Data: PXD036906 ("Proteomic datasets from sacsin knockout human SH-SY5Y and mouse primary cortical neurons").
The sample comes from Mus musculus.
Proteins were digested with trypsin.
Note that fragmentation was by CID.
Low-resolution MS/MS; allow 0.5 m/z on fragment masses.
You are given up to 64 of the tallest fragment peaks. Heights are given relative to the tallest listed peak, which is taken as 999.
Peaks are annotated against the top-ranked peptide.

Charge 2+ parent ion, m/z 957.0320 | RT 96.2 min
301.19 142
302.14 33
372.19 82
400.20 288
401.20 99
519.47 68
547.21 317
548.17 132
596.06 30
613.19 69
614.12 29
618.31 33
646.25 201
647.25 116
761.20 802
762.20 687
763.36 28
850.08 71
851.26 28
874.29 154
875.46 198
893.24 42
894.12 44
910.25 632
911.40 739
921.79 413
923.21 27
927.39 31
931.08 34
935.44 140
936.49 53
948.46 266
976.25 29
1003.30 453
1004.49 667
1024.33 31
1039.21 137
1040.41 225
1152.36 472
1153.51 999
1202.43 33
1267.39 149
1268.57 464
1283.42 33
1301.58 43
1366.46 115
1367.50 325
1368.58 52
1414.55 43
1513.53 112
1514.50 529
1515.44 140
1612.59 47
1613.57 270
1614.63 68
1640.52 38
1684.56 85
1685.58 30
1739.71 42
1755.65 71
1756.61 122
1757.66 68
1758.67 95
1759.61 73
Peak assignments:
ion	m/z
y5	613.19
y8 +PTV	910.25
y9 +E	1039.21
y10 +L	1152.36
y11 +D	1267.39
y12 +V	1366.46
y13 +F	1513.53
y14 +V	1612.59
b1 +(tmt)-A	301.19
b2 +V	400.20
b3 +F	547.21
b4 +V	646.25
b5 +D	761.20
b6 +L	874.29
b7 +E	1003.30
y5-NH3	596.06
y8-NH3	893.24
a2	372.19
a4	618.31
b2 13C	401.20
b3 13C	548.17
y5 13C	614.12
Top hit: (tmt)-AVFVDLEPTVID(-h2o)EVR
Probability: 0.55
Next best: (tmt)-AVFVDLEPTVIDE(-h2o)VR (0.25); (tmt)-AVFVDLEPT(-h2o)VIDEVR (0.05); something unlisted (0.15)
Localization is not certain.